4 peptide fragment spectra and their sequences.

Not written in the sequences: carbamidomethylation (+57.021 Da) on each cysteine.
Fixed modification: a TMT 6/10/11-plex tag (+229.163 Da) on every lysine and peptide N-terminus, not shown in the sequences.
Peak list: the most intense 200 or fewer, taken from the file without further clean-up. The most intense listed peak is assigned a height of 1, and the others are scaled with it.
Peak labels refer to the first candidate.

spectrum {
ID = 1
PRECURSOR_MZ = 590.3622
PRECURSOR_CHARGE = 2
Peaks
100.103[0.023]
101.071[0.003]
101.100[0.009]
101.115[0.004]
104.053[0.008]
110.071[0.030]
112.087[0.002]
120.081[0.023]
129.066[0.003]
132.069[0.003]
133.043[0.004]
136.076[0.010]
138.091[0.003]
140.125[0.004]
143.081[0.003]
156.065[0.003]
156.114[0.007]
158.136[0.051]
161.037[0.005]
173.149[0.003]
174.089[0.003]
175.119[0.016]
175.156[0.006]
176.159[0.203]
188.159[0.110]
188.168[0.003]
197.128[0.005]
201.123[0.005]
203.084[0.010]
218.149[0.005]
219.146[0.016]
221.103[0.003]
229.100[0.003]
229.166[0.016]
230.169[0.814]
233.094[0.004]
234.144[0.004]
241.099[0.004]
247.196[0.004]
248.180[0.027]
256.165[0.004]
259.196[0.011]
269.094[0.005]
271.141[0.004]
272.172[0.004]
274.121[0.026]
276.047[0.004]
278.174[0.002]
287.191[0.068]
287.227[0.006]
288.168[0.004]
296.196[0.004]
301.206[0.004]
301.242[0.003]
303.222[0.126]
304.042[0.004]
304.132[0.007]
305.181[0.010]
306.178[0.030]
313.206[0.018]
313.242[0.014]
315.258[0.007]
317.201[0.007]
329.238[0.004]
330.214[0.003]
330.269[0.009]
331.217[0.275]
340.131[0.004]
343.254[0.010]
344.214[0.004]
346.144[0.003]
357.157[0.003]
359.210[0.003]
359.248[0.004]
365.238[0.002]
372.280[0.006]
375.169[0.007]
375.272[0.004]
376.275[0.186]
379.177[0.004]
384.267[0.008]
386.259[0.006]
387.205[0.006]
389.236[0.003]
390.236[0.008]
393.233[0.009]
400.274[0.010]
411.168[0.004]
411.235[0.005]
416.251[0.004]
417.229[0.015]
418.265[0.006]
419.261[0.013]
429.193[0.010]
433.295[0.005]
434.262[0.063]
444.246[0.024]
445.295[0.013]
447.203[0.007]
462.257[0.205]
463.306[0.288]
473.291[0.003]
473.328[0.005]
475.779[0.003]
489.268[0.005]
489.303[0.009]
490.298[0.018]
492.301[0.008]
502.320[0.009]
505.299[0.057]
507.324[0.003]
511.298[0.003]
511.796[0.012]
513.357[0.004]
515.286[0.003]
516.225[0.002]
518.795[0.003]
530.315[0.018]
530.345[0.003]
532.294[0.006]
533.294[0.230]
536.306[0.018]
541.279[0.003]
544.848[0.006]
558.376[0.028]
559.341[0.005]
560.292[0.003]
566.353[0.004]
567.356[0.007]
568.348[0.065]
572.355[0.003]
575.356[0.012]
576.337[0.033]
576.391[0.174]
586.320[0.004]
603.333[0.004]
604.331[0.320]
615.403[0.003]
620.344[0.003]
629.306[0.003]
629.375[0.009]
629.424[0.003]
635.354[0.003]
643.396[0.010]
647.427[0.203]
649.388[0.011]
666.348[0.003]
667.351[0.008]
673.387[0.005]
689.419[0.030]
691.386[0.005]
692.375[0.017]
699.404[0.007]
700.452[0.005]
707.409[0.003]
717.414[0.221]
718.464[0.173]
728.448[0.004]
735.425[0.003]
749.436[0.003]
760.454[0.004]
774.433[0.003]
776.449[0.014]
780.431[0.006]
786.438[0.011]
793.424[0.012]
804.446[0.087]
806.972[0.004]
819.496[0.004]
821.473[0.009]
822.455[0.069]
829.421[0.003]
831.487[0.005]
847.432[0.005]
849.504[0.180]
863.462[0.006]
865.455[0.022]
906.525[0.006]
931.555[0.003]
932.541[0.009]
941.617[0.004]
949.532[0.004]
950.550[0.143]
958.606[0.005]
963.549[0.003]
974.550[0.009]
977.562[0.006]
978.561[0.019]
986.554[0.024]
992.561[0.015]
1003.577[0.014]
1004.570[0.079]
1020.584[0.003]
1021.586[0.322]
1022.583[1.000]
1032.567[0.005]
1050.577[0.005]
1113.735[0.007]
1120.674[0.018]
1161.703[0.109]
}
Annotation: 376.275: y1; 463.306: y2; 576.391: y3; 647.427: y4; 718.464: y5; 849.504: y6; 331.217: b1; 462.257: b2; 533.294: b3; 604.331: b4; 717.414: b5; 804.446: b6; 359.248: y1-NH3; 445.295: y2-H2O; 558.376: y3-H2O; 700.452: y5-H2O; 831.487: y6-H2O; 416.251: y6-H2O²⁺; 444.246: b2-H2O; 515.286: b3-H2O; 586.320: b4-H2O; 699.404: b5-H2O; 786.438: b6-H2O; 303.222: a1; 434.262: a2; 505.299: a3; 576.337: a4; 689.419: a5; 776.449: a6; 143.081: internal AA; 201.123: internal LS; 203.084: internal MA; 256.165: internal AAL; 274.121: internal MAA; 387.205: internal MAAL; 104.053: Imm-M; 230.169: intact tag
Top candidate: TMAALSK, 99%
Calculated mass: 1178.7099 Da
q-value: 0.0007
Order taken from the database: none

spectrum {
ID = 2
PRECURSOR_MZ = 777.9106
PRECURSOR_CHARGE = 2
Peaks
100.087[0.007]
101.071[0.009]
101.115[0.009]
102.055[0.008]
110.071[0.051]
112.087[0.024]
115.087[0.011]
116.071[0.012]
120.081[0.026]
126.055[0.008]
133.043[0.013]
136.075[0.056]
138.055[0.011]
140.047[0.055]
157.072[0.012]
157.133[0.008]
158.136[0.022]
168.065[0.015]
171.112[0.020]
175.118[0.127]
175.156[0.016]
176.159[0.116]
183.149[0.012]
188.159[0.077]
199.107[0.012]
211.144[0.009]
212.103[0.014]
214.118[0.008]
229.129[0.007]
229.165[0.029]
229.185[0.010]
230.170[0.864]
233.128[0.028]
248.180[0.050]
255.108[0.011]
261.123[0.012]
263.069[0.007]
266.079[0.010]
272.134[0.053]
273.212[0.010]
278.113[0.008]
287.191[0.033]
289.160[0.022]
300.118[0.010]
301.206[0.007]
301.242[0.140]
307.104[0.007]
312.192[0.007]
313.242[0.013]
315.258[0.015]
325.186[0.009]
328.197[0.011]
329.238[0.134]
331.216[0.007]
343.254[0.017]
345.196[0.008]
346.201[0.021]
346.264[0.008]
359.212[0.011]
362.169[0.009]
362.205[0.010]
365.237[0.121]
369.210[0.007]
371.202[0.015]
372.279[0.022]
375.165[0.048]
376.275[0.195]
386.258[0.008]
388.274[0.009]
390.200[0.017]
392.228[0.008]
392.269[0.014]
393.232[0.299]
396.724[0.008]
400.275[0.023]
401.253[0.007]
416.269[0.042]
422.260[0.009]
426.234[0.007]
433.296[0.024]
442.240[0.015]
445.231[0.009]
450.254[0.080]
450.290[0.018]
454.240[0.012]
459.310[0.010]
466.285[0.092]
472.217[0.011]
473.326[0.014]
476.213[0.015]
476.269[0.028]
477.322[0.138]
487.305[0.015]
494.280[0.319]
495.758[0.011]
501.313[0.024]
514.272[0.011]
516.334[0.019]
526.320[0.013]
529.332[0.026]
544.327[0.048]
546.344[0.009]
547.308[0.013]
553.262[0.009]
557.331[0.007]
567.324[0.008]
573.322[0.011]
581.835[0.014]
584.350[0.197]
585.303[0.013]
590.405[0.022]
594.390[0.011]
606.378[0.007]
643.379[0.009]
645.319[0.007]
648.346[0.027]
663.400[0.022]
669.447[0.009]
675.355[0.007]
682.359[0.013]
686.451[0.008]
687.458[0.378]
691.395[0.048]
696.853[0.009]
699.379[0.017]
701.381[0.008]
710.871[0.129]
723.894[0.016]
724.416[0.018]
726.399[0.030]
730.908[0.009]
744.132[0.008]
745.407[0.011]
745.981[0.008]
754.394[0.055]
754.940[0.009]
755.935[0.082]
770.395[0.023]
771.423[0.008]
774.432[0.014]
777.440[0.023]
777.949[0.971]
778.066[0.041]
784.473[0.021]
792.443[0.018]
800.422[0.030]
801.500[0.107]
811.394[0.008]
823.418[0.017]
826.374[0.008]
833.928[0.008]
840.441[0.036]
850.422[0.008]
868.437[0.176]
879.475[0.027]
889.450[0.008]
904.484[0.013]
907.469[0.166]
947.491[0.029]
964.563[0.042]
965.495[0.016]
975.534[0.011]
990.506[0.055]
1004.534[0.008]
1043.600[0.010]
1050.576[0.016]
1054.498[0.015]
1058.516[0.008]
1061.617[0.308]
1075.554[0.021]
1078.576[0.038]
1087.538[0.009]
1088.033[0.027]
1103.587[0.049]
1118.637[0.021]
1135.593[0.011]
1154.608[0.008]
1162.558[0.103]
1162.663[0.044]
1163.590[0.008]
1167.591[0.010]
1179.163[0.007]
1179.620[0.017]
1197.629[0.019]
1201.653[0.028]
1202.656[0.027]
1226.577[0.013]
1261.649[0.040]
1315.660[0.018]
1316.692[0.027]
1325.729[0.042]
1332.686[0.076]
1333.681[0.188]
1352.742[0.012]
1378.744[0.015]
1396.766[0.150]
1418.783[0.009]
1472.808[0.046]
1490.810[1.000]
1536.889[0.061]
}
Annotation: 175.118: y1; 289.160: y2; 501.313: y4; 648.346: y5; 1226.577: y10; 329.238: b1; 416.269: b2; 544.327: b3; 691.395: b4; 792.443: b5; 907.469: b6; 1054.498: b7; 1167.591: b8; 272.134: y2-NH3; 371.202: y3-NH3; 584.350: y5-CH4SO; 699.379: y6-CH4SO; 800.422: y7-CH4SO; 947.491: y8-CH4SO; 1075.554: y9-CH4SO; 526.320: b3-H2O; 774.432: b5-H2O; 990.506: b7-CH4SO; 1103.587: b8-CH4SO; 1202.656: b9-CH4SO; 1316.692: b10-CH4SO; 301.242: a1; 388.274: a2; 516.334: a3; 663.400: a4; 879.475: a6; 101.071: Imm-Q; 112.087: Imm-R-NH3; 120.081: Imm-F; 230.170: intact tag
Top candidate: VSQFTDM[Oxidation]LVNR, 90%
Calculated mass: 1553.8075 Da
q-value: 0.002
Order taken from the database: none

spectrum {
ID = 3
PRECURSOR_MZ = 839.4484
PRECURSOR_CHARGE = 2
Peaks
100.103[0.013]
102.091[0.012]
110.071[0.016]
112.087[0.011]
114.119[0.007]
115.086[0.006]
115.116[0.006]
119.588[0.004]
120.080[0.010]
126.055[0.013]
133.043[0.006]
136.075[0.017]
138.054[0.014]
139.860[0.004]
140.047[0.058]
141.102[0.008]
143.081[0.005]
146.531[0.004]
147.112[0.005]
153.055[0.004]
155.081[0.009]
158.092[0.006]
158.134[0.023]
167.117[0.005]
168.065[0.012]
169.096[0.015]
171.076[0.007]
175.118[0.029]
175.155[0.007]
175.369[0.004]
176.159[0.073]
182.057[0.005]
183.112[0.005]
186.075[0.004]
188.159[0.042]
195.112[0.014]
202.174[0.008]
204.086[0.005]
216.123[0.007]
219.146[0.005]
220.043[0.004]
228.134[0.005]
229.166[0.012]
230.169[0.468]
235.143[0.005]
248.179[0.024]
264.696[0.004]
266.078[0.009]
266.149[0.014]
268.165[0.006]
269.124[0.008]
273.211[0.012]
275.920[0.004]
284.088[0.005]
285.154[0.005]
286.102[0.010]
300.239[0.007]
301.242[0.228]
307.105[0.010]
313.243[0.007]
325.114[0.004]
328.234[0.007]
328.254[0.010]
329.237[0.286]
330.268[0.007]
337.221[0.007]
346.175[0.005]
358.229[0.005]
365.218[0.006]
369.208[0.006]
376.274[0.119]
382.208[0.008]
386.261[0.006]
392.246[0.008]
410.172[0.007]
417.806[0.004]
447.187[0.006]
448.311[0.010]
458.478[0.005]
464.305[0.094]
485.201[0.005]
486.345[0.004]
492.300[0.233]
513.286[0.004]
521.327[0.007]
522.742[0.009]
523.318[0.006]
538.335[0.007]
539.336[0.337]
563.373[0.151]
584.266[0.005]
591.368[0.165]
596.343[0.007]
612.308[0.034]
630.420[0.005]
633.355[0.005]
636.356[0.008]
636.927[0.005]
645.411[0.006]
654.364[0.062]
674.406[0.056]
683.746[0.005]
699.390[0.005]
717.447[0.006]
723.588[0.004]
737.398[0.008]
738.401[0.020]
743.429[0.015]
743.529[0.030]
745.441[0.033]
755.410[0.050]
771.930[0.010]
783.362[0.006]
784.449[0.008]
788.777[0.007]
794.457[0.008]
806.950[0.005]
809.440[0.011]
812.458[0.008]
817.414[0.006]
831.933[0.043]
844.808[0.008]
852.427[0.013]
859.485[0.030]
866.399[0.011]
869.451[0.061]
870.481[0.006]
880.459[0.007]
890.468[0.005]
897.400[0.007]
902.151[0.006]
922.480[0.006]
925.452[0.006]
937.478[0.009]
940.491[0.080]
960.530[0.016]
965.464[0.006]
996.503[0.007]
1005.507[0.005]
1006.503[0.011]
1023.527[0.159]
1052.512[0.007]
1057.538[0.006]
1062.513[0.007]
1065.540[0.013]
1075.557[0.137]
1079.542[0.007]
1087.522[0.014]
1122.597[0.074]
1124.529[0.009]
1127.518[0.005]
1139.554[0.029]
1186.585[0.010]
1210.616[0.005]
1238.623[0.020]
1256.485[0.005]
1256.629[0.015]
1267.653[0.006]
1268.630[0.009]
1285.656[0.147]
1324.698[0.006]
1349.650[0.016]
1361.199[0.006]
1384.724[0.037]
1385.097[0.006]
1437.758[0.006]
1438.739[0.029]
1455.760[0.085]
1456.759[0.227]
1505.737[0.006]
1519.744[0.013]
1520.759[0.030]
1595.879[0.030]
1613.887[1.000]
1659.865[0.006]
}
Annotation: 376.274: y1; 539.336: y2; 654.364: y3; 755.410: y4; 869.451: y5; 940.491: y6; 1087.522: y7; 1186.585: y8; 1349.650: y9; 329.237: b1; 492.300: b2; 591.368: b3; 738.401: b4; 809.440: b5; 1139.554: b8; 521.327: y2-H2O; 636.356: y3-H2O; 737.398: y4-H2O; 852.427: y5-NH3; 922.480: y6-H2O; 1023.527: y7-CH4SO; 1122.597: y8-CH4SO; 1285.656: y9-CH4SO; 674.406: b4-CH4SO; 745.441: b5-CH4SO; 859.485: b6-CH4SO; 960.530: b7-CH4SO; 1075.557: b8-CH4SO; 1238.623: b9-CH4SO; 301.242: a1; 464.305: a2; 563.373: a3; 410.172: internal YVM[Oxidation]; 136.075: Imm-Y; 230.169: intact tag
Top candidate: VYVM[Oxidation]ANTDYK, 99%
Calculated mass: 1676.8849 Da
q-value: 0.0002
Order taken from the database: none

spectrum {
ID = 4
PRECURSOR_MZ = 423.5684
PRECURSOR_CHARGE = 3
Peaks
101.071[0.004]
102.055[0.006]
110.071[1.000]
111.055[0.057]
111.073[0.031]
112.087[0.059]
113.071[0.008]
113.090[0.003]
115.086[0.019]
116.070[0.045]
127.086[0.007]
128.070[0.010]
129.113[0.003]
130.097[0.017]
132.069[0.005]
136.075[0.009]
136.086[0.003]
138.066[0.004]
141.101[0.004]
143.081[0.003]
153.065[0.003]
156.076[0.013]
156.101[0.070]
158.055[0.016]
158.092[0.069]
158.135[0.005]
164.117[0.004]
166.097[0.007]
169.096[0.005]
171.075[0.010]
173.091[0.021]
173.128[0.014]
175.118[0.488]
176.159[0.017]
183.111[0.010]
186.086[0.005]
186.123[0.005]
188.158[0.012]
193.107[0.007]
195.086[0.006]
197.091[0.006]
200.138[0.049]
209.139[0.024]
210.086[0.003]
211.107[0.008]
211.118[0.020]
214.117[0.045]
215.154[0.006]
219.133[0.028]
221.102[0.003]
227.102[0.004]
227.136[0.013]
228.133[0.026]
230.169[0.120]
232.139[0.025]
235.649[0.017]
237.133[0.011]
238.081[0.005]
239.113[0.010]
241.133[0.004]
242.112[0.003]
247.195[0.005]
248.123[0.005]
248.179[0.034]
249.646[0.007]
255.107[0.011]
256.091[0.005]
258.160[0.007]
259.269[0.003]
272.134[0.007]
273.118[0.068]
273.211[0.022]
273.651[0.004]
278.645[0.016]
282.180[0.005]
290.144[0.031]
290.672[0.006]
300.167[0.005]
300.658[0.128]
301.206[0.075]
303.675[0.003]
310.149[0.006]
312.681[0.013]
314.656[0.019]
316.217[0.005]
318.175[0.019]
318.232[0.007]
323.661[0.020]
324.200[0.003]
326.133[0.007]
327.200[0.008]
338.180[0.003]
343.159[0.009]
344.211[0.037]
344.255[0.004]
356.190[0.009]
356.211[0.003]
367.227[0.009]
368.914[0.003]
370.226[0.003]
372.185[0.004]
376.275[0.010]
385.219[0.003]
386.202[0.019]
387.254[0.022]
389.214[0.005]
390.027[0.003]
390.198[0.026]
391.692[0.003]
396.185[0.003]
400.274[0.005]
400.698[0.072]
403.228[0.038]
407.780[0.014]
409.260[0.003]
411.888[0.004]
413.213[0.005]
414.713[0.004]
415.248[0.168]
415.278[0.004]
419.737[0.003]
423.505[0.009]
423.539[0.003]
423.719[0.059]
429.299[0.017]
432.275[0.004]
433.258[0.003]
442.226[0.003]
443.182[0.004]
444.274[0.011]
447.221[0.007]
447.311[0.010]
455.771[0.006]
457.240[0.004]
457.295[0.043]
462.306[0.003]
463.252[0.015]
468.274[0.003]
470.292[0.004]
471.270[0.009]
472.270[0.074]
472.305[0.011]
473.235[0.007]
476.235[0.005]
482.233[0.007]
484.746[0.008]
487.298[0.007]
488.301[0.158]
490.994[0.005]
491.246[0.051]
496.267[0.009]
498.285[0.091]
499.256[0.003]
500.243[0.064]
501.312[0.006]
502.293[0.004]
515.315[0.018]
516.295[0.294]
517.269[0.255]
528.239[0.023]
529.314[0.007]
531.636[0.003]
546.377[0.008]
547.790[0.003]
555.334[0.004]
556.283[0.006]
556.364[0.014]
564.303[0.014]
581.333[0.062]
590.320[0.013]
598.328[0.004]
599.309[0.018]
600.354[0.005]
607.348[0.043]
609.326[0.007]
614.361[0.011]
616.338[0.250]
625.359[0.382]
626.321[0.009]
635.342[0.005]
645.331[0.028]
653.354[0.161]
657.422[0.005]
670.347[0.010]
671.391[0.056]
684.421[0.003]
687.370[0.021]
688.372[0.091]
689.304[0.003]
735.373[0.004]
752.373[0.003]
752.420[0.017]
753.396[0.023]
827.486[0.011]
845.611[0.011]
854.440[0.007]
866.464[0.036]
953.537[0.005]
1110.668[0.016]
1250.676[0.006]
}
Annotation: 175.118: y1; 290.144: y2; 403.228: y3; 517.269: y4; 616.338: y5; 753.396: y6; 854.440: y7; 484.746: y8²⁺; 301.206: b1; 415.248: b2; 516.295: b3; 653.354: b4; 752.420: b5; 866.464: b6; 547.790: b8²⁺; 158.092: y1-NH3; 272.134: y2-H2O; 273.118: y2-NH3; 385.219: y3-H2O; 386.202: y3-NH3; 499.256: y4-H2O; 500.243: y4-NH3; 598.328: y5-H2O; 599.309: y5-NH3; 476.235: y8-NH3²⁺; 498.285: b3-H2O; 635.342: b4-H2O; 318.175: b4-H2O²⁺; 273.211: a1; 387.254: a2; 488.301: a3; 625.359: a4; 186.123: internal VN-CO; 200.138: internal NL-CO; 209.139: internal HV-CO; 211.118: internal TH-CO; 214.117: internal VN; 221.102: internal TH-H2O; 228.133: internal NL; 237.133: internal HV; 239.113: internal TH; 327.200: internal VNL; 338.180: internal THV; 343.159: internal NLD; 442.226: internal VNLD; 110.071: Imm-H; 112.087: Imm-R-NH3; 129.113: Imm-R; 230.169: intact tag; 111.073: Imm-H 13C; 113.090: Imm-R-NH3 13C
Top candidate: ANTHVNLDR, 99%
Calculated mass: 1267.6836 Da
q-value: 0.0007
Order taken from the database: none

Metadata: The biological material was derived from Nematostella vectensis. The protein sample was treated with trypsin for digestion. Source instrument: Q Exactive.